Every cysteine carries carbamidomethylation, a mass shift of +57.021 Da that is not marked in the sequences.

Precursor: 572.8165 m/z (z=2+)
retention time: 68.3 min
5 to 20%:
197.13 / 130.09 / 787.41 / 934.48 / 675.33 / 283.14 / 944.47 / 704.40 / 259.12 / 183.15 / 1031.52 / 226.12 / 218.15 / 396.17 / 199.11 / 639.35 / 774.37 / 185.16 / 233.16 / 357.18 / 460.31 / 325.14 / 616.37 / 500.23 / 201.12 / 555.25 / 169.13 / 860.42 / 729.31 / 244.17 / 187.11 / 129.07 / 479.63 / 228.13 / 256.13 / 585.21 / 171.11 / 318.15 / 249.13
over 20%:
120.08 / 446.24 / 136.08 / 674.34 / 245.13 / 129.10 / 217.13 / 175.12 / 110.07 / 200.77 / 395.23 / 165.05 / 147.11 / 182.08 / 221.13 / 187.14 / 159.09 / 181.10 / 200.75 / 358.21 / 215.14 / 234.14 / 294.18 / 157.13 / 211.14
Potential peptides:
* IPFLPMPMAK (99%)
Monoisotopic mass: 1143.6184 Da
Precursor mass error: +0.0 ppm
Source protein: 2-hydroxyacyl-CoA lyase (LOC552738, A0A7M6UX09)
Residues whose order the peaks leave open: I1-P2, P5-M6, P7-M8
Peak identities:
147.11  y1
218.15  y2
446.24  y4
674.34  y6
934.48  y8
211.14  b2
358.21  b3
129.10  y1-18
130.09  y1-17
201.12  y2-17
183.15  a2
120.08  Imm-F

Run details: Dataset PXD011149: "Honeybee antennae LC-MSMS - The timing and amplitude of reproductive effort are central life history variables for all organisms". The sample comes from Apis mellifera. For digestion, trypsin was used. The spectra were recorded on Q Exactive.